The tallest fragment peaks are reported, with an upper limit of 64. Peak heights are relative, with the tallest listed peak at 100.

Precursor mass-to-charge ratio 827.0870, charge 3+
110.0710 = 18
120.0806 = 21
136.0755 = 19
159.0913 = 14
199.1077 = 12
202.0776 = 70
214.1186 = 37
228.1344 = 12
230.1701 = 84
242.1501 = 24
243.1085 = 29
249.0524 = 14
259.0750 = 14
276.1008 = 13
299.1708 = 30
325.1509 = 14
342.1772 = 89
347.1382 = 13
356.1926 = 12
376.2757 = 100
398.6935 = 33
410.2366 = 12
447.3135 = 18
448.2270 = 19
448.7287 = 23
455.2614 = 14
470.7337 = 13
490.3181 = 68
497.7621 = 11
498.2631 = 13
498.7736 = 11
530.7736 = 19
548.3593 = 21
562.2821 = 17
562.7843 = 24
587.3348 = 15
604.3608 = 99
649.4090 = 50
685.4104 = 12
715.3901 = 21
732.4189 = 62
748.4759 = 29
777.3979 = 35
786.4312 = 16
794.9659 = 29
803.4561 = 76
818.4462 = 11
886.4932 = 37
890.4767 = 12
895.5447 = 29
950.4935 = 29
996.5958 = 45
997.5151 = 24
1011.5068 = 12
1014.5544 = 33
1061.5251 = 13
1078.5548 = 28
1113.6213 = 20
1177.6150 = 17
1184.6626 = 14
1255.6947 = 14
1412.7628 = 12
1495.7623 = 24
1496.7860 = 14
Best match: VNQIGSLSETMAAVQM[+15.9949]AQNNK[+229.1629]
Certainty: 0.99
Modified residues: oxidation on M16 and a TMT 6/10/11-plex tag on K21; Calculated monoisotopic mass: 2478.2409 Da; Mass error: -0.7 ppm; Bonds covered: 11 of 20; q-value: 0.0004; Protein: Enolase (eno, A0AAD0YXQ1); Residues: 341-361; Stretches of unproven order: V1-N2, G5-A13
Labelled peaks:
ion	m/z
b2	214.12
cleaved tag	230.17
AAV internal	242.15
QIG internal	299.17
b3-NH3	325.15
b3	342.18
QM[+15.9949]A internal	347.14
NQI internal	356.19
y1	376.28
b4	455.26
y2	490.32
y3-NH3	587.33
y3	604.36
y4-NH3	715.39
y4	732.42
y5-NH3	786.43
y5	803.46
y6-CH4SO	886.49
y6	950.49
b10-H2O	1011.51
y7-CH4SO	1014.55
y7-NH3	1061.53
y7	1078.55
y8-CH4SO	1113.62
y8	1177.62
y9-CH4SO	1184.66
y10-CH4SO	1255.69

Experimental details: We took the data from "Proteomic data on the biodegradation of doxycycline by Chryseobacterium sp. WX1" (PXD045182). In terms of species, the sample is from Chryseobacterium sp. P567. Sample conditions: strain: WX1; material: cells; time: 24 h; medium: doxycycline degradation medium. The digesting enzyme was trypsin. The instrument in this experiment was Orbitrap Exploris 480; ions were fragmented by HCD.